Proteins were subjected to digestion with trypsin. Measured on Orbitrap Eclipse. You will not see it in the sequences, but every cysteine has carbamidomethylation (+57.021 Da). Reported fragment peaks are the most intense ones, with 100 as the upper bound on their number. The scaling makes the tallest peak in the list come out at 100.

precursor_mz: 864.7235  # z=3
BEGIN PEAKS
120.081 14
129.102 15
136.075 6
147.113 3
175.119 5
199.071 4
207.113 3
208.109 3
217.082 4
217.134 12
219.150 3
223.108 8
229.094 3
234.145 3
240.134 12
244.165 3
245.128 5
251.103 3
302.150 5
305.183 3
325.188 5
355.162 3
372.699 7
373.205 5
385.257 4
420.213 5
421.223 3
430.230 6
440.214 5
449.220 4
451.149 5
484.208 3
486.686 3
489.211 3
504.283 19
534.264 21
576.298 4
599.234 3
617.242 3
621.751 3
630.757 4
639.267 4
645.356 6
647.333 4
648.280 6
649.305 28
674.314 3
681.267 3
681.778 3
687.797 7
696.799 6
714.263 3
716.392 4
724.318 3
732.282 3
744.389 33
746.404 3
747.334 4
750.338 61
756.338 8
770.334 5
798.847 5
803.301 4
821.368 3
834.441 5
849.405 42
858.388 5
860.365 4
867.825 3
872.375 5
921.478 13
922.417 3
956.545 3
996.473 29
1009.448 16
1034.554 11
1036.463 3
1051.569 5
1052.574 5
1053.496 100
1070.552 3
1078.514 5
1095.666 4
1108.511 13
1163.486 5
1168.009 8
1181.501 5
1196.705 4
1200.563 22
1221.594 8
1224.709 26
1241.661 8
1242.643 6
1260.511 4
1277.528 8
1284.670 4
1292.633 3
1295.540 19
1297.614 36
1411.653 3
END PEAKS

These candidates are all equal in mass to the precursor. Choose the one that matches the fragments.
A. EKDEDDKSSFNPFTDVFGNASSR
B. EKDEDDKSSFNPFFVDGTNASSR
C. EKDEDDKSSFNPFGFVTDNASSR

Which one? C, EKDEDDKSSFNPFGFVTDNASSR. b and y ions matched in the spectrum: 17 for A, 17 for B and 19 for C.

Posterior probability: 99%
Annotation:
  175.12 y1
  534.26 y5
  750.34 y7
  849.41 y8
  996.47 y9
  1053.50 y10
  1200.56 y11
  1297.61 y12
  1411.65 y13
  1168.01 y21^2
  617.24 b5
  860.37 b7
  1181.50 b10
  1295.54 b11
  648.28 b11^2
  696.80 b12^2
  770.33 b13^2
  798.85 b14^2
  872.38 b15^2
  1036.46 y10-17
  858.39 y16-17^2
  240.13 b2-18
  355.16 b3-18
  484.21 b4-18
  599.23 b5-18
  714.26 b6-18
  1163.49 b10-18
  1277.53 b11-18
  639.27 b11-18^2
  687.80 b12-18^2
  199.07 int TD-18
  217.08 int TD
  217.13 int PF-28
  245.13 int PF
  302.15 int PFG
  449.22 int PFGF
  120.08 imm F